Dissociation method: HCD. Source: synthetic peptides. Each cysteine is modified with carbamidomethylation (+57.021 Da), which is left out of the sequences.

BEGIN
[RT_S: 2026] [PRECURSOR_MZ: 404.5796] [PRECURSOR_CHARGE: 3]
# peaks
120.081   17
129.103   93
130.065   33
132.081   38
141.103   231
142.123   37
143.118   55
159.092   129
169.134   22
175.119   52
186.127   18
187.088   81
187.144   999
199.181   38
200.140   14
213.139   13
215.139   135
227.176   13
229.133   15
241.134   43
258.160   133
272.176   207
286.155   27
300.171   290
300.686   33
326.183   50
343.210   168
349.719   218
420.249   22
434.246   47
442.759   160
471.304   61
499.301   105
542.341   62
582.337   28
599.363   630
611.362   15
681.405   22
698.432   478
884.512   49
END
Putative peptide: TLLWVGAKPAR (prob. 0.99)
Modifications: none | Elemental formula: C57H94N16O13 | Monoisotopic mass: 1210.7186 Da | Matched intensity: 84% | Bonds covered: 8 of 10 | Observed mass: 1210.717 Da | Residues the ladder does not order: T1-L2, P9-A10
Annotation: a2 at 187.144, y6 at 599.363, y7 at 698.432, int(LW) at 300.171, y7 2+ at 349.719, int(LW-CO) at 272.176, y3 at 343.210, y8 2+ at 442.759, b2 at 215.139, int(WV-CO) at 258.160, W immonium at 159.092, y9 2+ at 499.301, y5 at 542.341, y4 at 471.304, y1 at 175.119, y3-NH3 at 326.183, y8 at 884.512, y8-NH3 2+ at 434.246, int(LL-CO) at 199.181, y6-NH3 at 582.337, int(WV) at 286.155, y7-NH3 at 681.405, int(AK) at 200.140, int(LL) at 227.176